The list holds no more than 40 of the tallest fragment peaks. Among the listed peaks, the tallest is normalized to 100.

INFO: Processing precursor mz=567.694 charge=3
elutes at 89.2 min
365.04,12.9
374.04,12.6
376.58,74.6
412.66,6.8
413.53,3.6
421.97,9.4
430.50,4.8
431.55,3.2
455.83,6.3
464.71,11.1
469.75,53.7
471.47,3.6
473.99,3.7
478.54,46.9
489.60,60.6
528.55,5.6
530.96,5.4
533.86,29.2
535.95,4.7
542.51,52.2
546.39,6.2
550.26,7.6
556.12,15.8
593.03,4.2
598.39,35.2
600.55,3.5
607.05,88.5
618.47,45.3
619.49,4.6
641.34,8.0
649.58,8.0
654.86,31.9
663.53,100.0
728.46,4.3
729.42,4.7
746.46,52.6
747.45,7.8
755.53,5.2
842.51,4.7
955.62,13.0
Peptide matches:
#1 K[+229.1629]LGINSLQELK[+229.1629] (prob. 80%)
#2 [+229.1629]-KLGINSLQELK[+229.1629] (prob. 15%)
Species: Homo sapiens | Measured neutral mass: 1700.060 Da
Labelled peaks for the first candidate:
| m/z | ion |
|---|---|
| 376.58 | y1+ +K[+229.1629] |
| 489.60 | y2+ +L |
| 618.47 | y3+ +E |
| 746.46 | y4+ +Q |
| 374.04 | y4++ |
| 430.50 | y5++ +L |
| 473.99 | y6++ +S |
| 530.96 | y7++ +N |
| 528.55 | b3+ +K[+229.1629]LG |
| 641.34 | b4+ +I |
| 755.53 | b5+ +N |
| 421.97 | b6++ +S |
| 955.62 | b7+ +L |
| 478.54 | b7++ |
| 542.51 | b8++ +Q |
| 607.05 | b9++ +E |
| 663.53 | b10++ +L |
| 600.55 | y3-H2O+ |
| 728.46 | y4-H2O+ |
| 729.42 | y4-NH3+ |
| 619.49 | y3+ isotope |
| 747.45 | y4+ isotope |

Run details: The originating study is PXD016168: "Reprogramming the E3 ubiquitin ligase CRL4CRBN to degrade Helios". Sample from Homo sapiens. Conditions of this sample: run type: fraction series; strain: Jurkat; material: cells; health: T-cell acute lymphoblastic leukemia cell line; time: 4 hours; tmt channels: vehicle (DMSO) x3, ALV1 1 µM, ALV2 1 µM; fraction: 6. Protease for the digest: trypsin. The fragmentation method was CID, and the measurements were made on Orbitrap Fusion Lumos. Expect fragment mass errors of up to 0.5 m/z.